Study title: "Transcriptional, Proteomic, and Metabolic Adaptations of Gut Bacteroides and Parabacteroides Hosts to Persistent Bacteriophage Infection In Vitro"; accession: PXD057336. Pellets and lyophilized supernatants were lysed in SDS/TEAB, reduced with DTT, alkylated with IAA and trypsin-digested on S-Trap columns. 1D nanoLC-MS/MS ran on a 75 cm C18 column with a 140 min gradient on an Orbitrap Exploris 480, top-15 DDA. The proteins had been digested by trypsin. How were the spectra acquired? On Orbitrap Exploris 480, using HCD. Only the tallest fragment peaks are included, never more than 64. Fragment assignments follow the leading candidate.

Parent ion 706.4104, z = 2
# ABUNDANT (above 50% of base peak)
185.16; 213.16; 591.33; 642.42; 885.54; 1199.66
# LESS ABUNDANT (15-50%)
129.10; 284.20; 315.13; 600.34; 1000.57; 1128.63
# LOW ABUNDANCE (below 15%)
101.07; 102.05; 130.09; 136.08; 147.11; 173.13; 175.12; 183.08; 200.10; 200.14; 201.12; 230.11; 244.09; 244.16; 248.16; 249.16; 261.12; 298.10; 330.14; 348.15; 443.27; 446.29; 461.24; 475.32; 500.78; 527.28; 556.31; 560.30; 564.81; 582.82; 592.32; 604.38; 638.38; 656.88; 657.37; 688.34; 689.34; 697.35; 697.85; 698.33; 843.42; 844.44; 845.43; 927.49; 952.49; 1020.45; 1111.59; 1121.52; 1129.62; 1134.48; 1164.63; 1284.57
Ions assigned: 147.11 (y1), 248.16 (y2), 475.32 (y4), 885.54 (y8), 443.27 (y8²⁺), 1000.57 (y9), 500.78 (y9²⁺), 1128.63 (y10), 1199.66 (y11), 600.34 (y11²⁺), 656.88 (y12²⁺), 213.16 (b2), 284.20 (b3), 527.28 (b5), 129.10 (y1-H2O), 130.09 (y1-NH3), 556.31 (y10-NH3²⁺), 591.33 (y11-H2O²⁺), 185.16 (a2), 173.13 (VT-CO internal), 200.10 (AQ internal), 201.12 (VT internal), 244.09 (QD internal), 315.13 (AQD internal), 638.38 (PAIEKV internal), 101.07 (immonium Q), 102.05 (immonium E)
Candidate: VIAQDPAIEKVTK (confidence 99%)
Elemental formula: C63H110N16O20
Error: -1.4 ppm
Matched intensity: 68%
Bond coverage: 8 of 12
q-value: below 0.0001